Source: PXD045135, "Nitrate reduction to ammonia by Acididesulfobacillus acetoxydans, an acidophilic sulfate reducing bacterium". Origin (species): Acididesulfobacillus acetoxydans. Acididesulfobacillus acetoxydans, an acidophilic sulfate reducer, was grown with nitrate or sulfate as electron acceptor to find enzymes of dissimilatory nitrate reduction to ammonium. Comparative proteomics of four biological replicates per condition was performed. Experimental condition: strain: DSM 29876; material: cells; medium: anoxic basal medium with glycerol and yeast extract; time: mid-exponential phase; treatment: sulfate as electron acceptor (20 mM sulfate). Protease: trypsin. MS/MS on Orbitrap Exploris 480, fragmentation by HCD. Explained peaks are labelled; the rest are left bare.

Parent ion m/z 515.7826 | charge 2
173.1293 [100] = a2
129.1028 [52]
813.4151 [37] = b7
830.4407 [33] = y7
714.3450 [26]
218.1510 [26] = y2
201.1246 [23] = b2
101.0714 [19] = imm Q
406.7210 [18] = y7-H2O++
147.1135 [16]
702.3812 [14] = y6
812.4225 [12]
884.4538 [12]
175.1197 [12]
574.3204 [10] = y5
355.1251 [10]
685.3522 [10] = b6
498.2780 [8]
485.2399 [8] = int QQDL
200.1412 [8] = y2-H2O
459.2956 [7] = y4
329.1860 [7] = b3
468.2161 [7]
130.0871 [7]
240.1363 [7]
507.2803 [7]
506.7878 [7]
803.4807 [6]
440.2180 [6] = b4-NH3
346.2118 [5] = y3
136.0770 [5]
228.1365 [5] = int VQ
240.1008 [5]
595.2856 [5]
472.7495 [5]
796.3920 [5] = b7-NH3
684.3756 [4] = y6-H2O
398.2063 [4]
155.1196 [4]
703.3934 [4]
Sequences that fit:
#1 TVQQDLQKA, very strong, 99%
Matched intensity: 61%
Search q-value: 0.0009
Protein: Ferritin-related protein (DEACI_2402, A0A8S0WP70)
Taxon: Acididesulfobacillus acetoxydans
Termini: one end was not made by the enzyme